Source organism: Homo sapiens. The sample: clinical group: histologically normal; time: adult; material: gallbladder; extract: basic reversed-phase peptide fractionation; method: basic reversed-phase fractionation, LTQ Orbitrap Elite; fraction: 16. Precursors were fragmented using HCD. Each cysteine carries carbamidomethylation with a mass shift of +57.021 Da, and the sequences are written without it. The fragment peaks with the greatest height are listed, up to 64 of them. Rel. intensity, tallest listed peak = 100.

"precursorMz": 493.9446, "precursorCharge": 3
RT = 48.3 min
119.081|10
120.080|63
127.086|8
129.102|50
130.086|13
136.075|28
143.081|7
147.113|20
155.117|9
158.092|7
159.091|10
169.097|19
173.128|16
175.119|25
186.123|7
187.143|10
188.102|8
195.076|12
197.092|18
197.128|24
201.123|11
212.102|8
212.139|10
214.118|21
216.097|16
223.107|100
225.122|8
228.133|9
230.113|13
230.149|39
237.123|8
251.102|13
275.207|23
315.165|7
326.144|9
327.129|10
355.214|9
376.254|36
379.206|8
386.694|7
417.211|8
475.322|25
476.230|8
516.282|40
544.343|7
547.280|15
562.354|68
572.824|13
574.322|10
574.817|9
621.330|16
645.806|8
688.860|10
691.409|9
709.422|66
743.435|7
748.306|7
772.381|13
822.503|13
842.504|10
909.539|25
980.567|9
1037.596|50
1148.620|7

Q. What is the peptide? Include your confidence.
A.
- VNTQGASLFSVTKK | 0.99

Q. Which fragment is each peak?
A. 120.08 imm F | 129.10 y(1)-H2O | 130.09 y(1)-NH3 | 147.11 y(1) | 173.13 SL-CO internal | 186.12 a(2) | 188.10 NT-CO internal | 197.09 b(2)-NH3 | 201.12 SL internal | 212.10 TQ-H2O internal | 212.14 TK-H2O internal | 214.12 b(2) | 216.10 NT internal | 230.11 TQ internal | 230.15 TK internal | 275.21 y(2) | 315.17 b(3) | 355.21 y(6)^2 | 376.25 y(3) | 475.32 y(4) | 544.34 y(5)-H2O | 562.35 y(5) | 574.32 y(11)-H2O^2 | 574.82 y(11)-NH3^2 | 691.41 y(6)-H2O | 709.42 y(6) | 822.50 y(7) | 909.54 y(8) | 980.57 y(9) | 1037.60 y(10) | 1148.62 y(11)-NH3

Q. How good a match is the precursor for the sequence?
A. Using the theoretical m/z of 493.9437, one obtains an error of +1.8 ppm.

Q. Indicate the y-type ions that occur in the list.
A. y1, y2, y3, y4, y5, y6, y7, y8, y9 and y10.

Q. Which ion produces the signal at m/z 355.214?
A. m/z 355.214 is identified as y(6)^2, representing the last 6 residues (FSVTKK), charge 2+.